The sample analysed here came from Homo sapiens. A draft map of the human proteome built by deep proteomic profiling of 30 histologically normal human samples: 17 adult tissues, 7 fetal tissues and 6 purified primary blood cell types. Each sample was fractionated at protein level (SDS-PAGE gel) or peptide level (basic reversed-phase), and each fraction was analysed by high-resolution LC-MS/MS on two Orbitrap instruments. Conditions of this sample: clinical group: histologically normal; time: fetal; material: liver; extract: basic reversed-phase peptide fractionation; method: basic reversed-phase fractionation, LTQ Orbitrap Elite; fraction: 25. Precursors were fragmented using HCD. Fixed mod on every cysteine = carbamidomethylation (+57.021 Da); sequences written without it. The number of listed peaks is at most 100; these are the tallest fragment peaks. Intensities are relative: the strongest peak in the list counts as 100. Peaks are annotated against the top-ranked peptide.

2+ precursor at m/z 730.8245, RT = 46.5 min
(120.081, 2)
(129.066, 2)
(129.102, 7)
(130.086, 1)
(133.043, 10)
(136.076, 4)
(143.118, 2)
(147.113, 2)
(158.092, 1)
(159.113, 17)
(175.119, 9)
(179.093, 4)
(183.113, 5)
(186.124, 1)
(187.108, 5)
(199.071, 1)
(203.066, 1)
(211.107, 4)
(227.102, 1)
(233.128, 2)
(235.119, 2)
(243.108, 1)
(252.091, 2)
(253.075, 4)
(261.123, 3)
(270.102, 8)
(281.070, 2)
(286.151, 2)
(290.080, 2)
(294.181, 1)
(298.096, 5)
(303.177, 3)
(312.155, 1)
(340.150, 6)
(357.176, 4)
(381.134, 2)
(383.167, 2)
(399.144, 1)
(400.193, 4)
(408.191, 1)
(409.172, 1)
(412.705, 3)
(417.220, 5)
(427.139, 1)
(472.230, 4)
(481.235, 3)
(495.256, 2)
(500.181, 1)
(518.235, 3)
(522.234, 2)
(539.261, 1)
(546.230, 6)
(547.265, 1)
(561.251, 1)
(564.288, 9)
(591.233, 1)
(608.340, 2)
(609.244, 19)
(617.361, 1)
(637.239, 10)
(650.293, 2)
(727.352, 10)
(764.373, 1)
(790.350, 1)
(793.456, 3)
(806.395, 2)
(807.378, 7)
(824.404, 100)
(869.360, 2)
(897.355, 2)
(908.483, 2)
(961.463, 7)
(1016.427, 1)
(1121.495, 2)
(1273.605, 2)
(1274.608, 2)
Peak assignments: 120.081: Imm-F, 133.043: Imm-C(cam), 136.076: Imm-Y, 158.092: y1-NH3, 175.119: y1, 183.113: a2, 211.107: b2, 233.128: internal-PY-CO, 235.119: internal-HP, 243.108: internal-NQ, 261.123: internal-PY, 270.102: internal-CH-CO, 286.151: y2-NH3, 290.080: internal-EC, 298.096: internal-CH, 303.177: y2, 312.155: a3, 340.150: b3, 400.193: y3-NH3, 408.191: internal-PYF, 412.705: y6++, 417.220: y3, 427.139: internal-ECH, 481.235: y7++, 500.181: b4, 522.234: internal-PYFN, 547.265: y4-NH3, 561.251: y8++, 564.288: y4, 609.244: a5, 637.239: b5, 650.293: internal-PYFNQ, 727.352: y5, 807.378: y6-NH3, 824.404: y6, 869.360: a7, 897.355: b7, 961.463: y7, 1121.495: y8
First choice: [-17.0265]-QVECHPYFNQR
Estimated confidence: confident, 99%
Calculated monoisotopic mass: 1459.6303 Da
Intensity explained: 73%